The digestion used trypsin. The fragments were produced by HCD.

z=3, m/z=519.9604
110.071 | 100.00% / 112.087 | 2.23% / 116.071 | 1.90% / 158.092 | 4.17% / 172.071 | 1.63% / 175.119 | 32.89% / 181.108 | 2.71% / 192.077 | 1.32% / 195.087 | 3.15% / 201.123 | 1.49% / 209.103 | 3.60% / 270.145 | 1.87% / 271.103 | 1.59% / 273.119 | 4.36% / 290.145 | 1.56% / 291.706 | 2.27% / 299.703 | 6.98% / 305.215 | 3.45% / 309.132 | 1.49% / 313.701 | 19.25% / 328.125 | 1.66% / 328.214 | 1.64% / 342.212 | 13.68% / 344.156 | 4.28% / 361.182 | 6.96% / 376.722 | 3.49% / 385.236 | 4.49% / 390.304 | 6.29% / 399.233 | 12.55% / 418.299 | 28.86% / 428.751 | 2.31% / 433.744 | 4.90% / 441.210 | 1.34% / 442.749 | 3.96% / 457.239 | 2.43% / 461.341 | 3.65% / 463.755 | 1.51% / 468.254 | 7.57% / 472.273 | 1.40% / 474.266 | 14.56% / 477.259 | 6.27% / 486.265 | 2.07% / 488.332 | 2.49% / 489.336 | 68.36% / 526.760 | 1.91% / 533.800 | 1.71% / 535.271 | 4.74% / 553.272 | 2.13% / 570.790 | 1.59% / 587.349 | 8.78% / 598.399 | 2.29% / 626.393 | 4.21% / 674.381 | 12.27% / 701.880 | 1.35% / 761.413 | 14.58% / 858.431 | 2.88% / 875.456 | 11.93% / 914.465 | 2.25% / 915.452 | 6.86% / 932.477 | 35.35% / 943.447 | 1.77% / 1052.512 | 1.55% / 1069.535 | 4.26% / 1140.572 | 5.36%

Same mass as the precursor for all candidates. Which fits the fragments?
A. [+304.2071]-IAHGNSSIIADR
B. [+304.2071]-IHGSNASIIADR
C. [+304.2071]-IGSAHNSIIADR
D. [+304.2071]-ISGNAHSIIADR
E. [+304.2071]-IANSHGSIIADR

Pick A, [+304.2071]-IAHGNSSIIADR. Ion types: b and y; matched: 21 for A, 11 for B, 11 for C, 11 for D and 14 for E.

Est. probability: 99%
Assignments: 110.071 -> immonium H; 112.087 -> immonium R-NH3; 158.092 -> y1-NH3; 172.071 -> internal-GN; 175.119 -> y1; 181.108 -> internal-AH-CO; 195.087 -> internal-HG; 201.123 -> internal-SI; 209.103 -> internal-AH; 273.119 -> y2-NH3; 290.145 -> y2; 305.215 -> tag ion; 309.132 -> internal-HGN; 313.701 -> b3++; 342.212 -> b4++; 344.156 -> y3-NH3; 361.182 -> y3; 390.304 -> a1; 399.233 -> b5++; 418.299 -> b1; 433.744 -> b6-H2O++; 442.749 -> b6++; 457.239 -> y4-NH3; 461.341 -> a2; 474.266 -> y4; 477.259 -> b7-H2O++; 486.265 -> b7++; 489.336 -> b2; 526.760 -> y10-NH3++; 533.800 -> b8-H2O++; 535.271 -> y10++; 570.790 -> y11++; 587.349 -> y5; 598.399 -> a3; 626.393 -> b3; 674.381 -> y6; 761.413 -> y7; 858.431 -> y8-NH3; 875.456 -> y8; 914.465 -> y9-H2O; 915.452 -> y9-NH3; 932.477 -> y9; 1052.512 -> y10-NH3; 1069.535 -> y10; 1140.572 -> y11